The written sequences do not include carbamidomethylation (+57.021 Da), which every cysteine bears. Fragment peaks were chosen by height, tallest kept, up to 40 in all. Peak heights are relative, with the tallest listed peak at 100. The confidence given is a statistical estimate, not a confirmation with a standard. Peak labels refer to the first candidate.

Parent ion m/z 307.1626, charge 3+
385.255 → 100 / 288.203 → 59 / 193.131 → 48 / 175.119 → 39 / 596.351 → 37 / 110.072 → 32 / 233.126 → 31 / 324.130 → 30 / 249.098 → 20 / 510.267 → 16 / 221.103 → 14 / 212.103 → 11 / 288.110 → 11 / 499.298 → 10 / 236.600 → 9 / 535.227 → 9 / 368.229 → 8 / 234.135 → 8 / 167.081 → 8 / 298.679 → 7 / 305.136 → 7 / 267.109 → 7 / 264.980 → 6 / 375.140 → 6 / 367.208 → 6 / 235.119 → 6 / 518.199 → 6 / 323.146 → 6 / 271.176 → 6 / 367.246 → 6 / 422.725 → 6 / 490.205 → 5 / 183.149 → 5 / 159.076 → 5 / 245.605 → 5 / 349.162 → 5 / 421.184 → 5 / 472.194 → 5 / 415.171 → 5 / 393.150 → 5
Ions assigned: 175.119: y1+ +R | 288.203: y2+ +L | 385.255: y3+ +P | 193.131: y3++ | 499.298: y4+ +N | 596.351: y5+ +P | 298.679: y5++ | 367.208: y6++ +H | 324.130: b3+ +GQ[+0.9840]H | 421.184: b4+ +P | 535.227: b5+ +N | 271.176: y2-NH3+ | 367.246: y3-H2O+ | 368.229: y3-NH3+ | 518.199: b5-NH3+ | 159.076: a2+ | 212.103: internal PN | 235.119: internal HP | 267.109: internal Q[+0.9840]H | 349.162: internal HPN | 110.072: imm H
ID: GQ[+0.9840]HPNPLR, secure
Calculated monoisotopic mass: 918.4672 Da | Error: -1.3 ppm | Share of listed intensity explained: 71% | Taxon: Homo sapiens

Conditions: Sample from Homo sapiens. Protease for the digest: trypsin. Fragmentation was done with HCD.